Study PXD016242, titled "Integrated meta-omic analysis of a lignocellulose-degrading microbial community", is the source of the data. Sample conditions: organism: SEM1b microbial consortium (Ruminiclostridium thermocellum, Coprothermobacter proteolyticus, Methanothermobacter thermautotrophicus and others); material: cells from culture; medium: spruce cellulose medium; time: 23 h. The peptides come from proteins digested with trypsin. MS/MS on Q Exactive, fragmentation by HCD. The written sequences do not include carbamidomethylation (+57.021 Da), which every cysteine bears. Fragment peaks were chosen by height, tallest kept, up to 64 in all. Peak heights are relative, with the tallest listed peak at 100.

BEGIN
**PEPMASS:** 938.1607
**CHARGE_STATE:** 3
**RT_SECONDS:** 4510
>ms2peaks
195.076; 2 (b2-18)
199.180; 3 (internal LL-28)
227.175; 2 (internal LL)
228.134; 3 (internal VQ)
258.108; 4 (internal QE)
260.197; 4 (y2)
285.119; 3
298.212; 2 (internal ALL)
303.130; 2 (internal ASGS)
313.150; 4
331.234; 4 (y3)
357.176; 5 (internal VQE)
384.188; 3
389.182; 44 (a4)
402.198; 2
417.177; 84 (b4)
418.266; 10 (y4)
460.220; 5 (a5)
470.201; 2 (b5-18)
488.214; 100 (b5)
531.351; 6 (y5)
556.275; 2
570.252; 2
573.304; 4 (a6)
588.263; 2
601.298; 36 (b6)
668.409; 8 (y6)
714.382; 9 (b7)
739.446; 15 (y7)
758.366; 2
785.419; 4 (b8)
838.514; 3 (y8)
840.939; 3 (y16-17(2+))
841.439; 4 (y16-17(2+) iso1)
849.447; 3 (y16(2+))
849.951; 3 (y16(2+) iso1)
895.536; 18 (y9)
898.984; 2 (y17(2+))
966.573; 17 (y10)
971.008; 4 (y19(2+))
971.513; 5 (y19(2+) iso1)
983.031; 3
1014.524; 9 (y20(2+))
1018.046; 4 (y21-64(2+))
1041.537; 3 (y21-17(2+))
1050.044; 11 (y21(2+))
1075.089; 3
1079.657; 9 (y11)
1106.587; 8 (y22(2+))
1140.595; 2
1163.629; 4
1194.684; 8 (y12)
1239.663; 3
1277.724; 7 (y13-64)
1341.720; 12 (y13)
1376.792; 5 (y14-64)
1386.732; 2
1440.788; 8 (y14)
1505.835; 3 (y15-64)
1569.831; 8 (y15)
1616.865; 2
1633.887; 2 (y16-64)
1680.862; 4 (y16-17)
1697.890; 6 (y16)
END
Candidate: [-17.0265]-QTGFALLASGSVQEVM[+15.9949]DLAGVAHLSAIK
P(correct): 99%
Modified residues: cyclisation to pyroglutamate on the N-terminus and oxidation on M16
Molecular formula: C124H202N32O40S
Calculated monoisotopic mass: 2811.4477 Da
Bonds covered: 22 of 27
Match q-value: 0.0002
Protein match: Pyruvate-ferredoxin/flavodoxin oxidoreductase (SAMN05660923_00950, A0A1H2UW66)
Species: Tepidimicrobium xylanilyticum
Measured neutral mass: 2811.460 Da